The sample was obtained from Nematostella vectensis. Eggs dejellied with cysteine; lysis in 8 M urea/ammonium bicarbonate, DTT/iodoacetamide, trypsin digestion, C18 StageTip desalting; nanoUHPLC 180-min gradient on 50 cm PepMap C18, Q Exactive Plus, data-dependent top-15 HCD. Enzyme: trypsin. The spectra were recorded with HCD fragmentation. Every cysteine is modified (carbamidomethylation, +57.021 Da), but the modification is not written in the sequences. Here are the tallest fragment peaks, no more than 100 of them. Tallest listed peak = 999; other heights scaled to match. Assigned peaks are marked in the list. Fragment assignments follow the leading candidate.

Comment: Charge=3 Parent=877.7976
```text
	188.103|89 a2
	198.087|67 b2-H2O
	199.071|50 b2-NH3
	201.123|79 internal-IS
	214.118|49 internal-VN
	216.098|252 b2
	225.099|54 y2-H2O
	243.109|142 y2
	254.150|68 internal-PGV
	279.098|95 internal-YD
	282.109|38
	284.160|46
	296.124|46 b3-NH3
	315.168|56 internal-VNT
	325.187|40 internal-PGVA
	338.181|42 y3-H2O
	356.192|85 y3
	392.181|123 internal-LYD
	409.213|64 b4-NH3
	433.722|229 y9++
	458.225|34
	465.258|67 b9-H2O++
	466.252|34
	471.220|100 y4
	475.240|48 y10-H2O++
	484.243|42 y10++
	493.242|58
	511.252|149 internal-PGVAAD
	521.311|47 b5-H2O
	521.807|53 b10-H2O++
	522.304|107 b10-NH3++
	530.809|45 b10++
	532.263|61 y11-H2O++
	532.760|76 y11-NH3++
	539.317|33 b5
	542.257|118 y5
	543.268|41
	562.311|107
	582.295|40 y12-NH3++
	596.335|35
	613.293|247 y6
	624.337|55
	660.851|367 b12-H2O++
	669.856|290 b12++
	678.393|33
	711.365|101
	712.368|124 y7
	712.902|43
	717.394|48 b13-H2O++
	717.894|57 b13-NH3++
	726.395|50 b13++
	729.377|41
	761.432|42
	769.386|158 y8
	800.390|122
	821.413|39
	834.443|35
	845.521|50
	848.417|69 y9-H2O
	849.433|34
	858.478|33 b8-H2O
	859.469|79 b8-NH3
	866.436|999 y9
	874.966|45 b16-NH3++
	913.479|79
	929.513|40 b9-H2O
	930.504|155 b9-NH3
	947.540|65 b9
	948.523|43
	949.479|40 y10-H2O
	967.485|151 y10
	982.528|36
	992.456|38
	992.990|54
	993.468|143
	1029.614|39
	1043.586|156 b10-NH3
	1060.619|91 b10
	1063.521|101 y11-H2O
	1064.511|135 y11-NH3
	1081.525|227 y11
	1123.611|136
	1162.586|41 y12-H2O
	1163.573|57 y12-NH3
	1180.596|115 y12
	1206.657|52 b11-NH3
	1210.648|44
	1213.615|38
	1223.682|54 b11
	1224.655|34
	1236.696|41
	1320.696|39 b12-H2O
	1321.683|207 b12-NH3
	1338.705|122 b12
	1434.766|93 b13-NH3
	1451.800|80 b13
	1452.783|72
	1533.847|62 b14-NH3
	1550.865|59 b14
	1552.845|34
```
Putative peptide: QSPLISHLALYDIVNTPGVAADLSH
Confidence in the match: 99%
Calculated mass: 2630.3704 Da | Explained intensity: 80% | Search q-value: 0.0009 | Cleavage: one end was not made by the enzyme